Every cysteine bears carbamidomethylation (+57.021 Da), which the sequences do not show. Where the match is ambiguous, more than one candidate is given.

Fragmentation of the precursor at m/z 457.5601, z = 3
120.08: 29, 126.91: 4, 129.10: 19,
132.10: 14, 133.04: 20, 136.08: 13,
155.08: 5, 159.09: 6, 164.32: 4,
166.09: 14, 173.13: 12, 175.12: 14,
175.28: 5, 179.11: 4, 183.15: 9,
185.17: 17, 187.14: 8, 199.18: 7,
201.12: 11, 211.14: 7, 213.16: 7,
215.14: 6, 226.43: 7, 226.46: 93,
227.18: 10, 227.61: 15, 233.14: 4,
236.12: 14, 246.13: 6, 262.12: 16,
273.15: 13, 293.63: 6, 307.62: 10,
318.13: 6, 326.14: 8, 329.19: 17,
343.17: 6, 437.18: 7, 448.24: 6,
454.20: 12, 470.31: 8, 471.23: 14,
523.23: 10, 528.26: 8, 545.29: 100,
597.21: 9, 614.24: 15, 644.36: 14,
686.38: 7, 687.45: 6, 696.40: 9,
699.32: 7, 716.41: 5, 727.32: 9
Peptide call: PGGNQCIVPICR [confident, 99%]
PTMs: only the fixed ones; Calculated mass: 1369.6595 Da; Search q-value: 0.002; Measured neutral mass: 1369.658 Da; Peptide ends: one end was not made by the enzyme
Assigned peaks: 175.12 -> y1 | 448.24 -> y3 | 545.29 -> y4 | 273.15 -> y4²⁺ | 644.36 -> y5 | 155.08 -> b2 | 326.14 -> b4 | 454.20 -> b5 | 614.24 -> b6 | 727.32 -> b7 | 318.13 -> y2-NH3 | 528.26 -> y4-NH3 | 437.18 -> b5-NH3 | 597.21 -> b6-NH3 | 133.04 -> Imm-C(cam)

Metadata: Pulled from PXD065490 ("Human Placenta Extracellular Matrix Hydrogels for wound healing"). Biological source: Homo sapiens. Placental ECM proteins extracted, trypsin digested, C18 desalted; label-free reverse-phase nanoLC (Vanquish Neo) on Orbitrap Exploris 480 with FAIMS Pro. Recorded for this sample: material: decellularized placental extracellular matrix. Digested with trypsin. Analysis was carried out on Orbitrap Exploris 480.